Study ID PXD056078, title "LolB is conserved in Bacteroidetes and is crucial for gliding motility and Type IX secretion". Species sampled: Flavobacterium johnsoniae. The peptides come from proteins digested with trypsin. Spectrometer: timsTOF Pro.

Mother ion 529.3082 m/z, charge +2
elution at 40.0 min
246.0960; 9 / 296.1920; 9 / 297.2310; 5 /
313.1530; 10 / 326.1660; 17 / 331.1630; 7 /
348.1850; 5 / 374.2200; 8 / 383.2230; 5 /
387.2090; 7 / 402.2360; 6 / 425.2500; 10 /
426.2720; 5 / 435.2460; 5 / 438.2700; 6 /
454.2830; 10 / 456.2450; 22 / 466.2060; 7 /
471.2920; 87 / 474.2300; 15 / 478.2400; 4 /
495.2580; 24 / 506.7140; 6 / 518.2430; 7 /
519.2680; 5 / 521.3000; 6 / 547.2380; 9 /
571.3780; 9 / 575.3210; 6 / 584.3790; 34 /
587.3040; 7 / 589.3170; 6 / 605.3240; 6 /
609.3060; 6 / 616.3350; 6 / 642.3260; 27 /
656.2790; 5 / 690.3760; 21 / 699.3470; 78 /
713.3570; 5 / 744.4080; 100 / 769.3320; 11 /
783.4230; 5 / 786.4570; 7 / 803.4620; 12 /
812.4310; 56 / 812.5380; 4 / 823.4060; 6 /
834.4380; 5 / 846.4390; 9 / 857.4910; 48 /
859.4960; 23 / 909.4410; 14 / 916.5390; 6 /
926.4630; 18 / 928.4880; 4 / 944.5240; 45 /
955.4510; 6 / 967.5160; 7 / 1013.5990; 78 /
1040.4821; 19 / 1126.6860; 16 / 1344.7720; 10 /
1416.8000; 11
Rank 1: ISIC(+57.02)LPINK
P(correct): 0.99
Molecular formula: C47H84N12O13S
Error: +1.6 ppm
Annotation:
246.0960; 9 (n/a) / 296.1920; 9 (n/a) / 297.2310; 5 (n/a) /
313.1530; 10 (n/a) / 326.1660; 17 (n/a) / 331.1630; 7 (n/a) /
348.1850; 5 (n/a) / 374.2200; 8 (n/a) / 383.2230; 5 (n/a) /
387.2090; 7 (int IC(+57.02)L) / 402.2360; 6 (n/a) / 425.2500; 10 (n/a) /
426.2720; 5 (n/a) / 435.2460; 5 (n/a) / 438.2700; 6 (int LPIN) /
454.2830; 10 (n/a) / 456.2450; 22 (n/a) / 466.2060; 7 (n/a) /
471.2920; 87 (y4) / 474.2300; 15 (n/a) / 478.2400; 4 (n/a) /
495.2580; 24 (n/a) / 506.7140; 6 (n/a) / 518.2430; 7 (n/a) /
519.2680; 5 (n/a) / 521.3000; 6 (n/a) / 547.2380; 9 (n/a) /
571.3780; 9 (n/a) / 575.3210; 6 (n/a) / 584.3790; 34 (y5) /
587.3040; 7 (n/a) / 589.3170; 6 (n/a) / 605.3240; 6 (n/a) /
609.3060; 6 (n/a) / 616.3350; 6 (n/a) / 642.3260; 27 (n/a) /
656.2790; 5 (n/a) / 690.3760; 21 (n/a) / 699.3470; 78 (n/a) /
713.3570; 5 (n/a) / 744.4080; 100 (y6) / 769.3320; 11 (n/a) /
783.4230; 5 (n/a) / 786.4570; 7 (n/a) / 803.4620; 12 (n/a) /
812.4310; 56 (n/a) / 812.5380; 4 (n/a) / 823.4060; 6 (n/a) /
834.4380; 5 (n/a) / 846.4390; 9 (n/a) / 857.4910; 48 (y7) /
859.4960; 23 (n/a) / 909.4410; 14 (n/a) / 916.5390; 6 (n/a) /
926.4630; 18 (n/a) / 928.4880; 4 (n/a) / 944.5240; 45 (y8) /
955.4510; 6 (n/a) / 967.5160; 7 (n/a) / 1013.5990; 78 (n/a) /
1040.4821; 19 (n/a) / 1126.6860; 16 (n/a) / 1344.7720; 10 (n/a) /
1416.8000; 11 (n/a)
Looks chimeric with: TAAFAIPIIHQLHR [z=3] - b6 575.3210, y5 690.3760, y6 803.4620, y8 1013.5990, y9 1126.6860